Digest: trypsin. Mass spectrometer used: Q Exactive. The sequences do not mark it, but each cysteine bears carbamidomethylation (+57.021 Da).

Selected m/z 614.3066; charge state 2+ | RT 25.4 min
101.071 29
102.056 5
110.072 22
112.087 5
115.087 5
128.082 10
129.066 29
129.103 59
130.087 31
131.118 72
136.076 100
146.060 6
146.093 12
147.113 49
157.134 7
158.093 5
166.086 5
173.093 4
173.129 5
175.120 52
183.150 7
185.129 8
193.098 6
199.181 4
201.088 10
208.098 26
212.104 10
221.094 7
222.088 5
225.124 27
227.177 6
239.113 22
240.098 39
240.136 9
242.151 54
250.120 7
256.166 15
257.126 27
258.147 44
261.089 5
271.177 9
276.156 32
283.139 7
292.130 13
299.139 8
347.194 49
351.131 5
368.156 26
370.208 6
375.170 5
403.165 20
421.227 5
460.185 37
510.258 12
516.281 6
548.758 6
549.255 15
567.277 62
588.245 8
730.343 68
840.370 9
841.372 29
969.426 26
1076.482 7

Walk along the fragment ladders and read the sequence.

The neutral mass calculated from the precursor m/z 614.3066 and charge 2+ is 1226.599 Da.

y series (read from the C-terminus; start 19.018, water plus a proton):
y1 147.113: +128.095 = K
y2 276.156: +129.043 = E
y3 347.194: +71.038 = A
y4 510.258: +163.064 = Y
y5 567.277: +57.019 = G
y6 730.343: +163.066 = Y
Last y -> MH+ (whole peptide): 497.26 = residues not identified by this step

The b series is read from the N-terminus and starts from a proton (1.007):
b2 242.151: +241.144 = a gap that may be L/I + Q (this step gives no order)
b3 370.208: +128.057 = Q

The complement of y 730.343 lies 128.06 from b 370.208: Q

These singly charged ions give only part of the sequence: (241.144 Da)QQYGYAEK.

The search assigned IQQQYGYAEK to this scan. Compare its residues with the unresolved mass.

Gap 241.144 -> IQ (241.143)
Calculated mass 1226.593 Da; observed 1226.599 Da.

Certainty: secure
Fragment ions: 101.071 [Imm-Q], 102.056 [Imm-E], 129.103 [y_1-H2O], 130.087 [y_1-NH3], 136.076 [Imm-Y], 147.113 [y_1], 173.093 [int. AE-CO], 193.098 [int. YG-CO], 201.088 [int. AE], 221.094 [int. YG], 225.124 [b_2-NH3], 242.151 [b_2], 257.126 [int. QQ], 258.147 [y_2-H2O], 276.156 [y_2], 292.130 [int. QY], 347.194 [y_3], 370.208 [b_3], 510.258 [y_4], 548.758 [y_9-H2O 2+], 549.255 [y_9-NH3 2+], 567.277 [y_5], 730.343 [y_6], 841.372 [y_7-NH3], 969.426 [y_8-NH3]